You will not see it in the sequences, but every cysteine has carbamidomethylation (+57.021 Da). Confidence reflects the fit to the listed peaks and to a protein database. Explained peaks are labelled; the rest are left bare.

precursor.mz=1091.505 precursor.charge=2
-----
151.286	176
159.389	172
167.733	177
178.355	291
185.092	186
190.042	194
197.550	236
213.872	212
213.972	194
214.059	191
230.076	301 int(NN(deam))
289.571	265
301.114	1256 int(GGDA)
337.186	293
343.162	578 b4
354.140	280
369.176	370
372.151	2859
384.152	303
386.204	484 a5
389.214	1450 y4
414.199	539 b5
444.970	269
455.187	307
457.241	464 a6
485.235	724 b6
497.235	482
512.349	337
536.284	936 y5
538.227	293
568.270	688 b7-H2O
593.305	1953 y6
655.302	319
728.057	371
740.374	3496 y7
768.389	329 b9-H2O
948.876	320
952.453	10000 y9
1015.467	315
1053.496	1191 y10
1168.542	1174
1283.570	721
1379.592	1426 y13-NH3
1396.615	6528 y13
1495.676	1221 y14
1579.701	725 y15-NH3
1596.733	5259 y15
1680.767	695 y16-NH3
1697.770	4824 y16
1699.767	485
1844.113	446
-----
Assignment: IGGDAATTVNNN(deam)TPDFGFGGQK [45%] / IGGDAATTVNN(deam)NTPDFGFGGQK [35%] / IGGDAATTVN(deam)NNTPDFGFGGQK [15%]
Localization is not certain.
Neutral mass: 2180.995 Da

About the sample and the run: Sample from Mus musculus. Sample conditions: material: RNA pull-down eluate from differentiated neuronal cell lysate; extract: desthiobiotinylated RNA affinity purification. Digestion protease: trypsin. The peptides were measured on Q Exactive HF. Note that fragments of known charge are reported as if singly charged.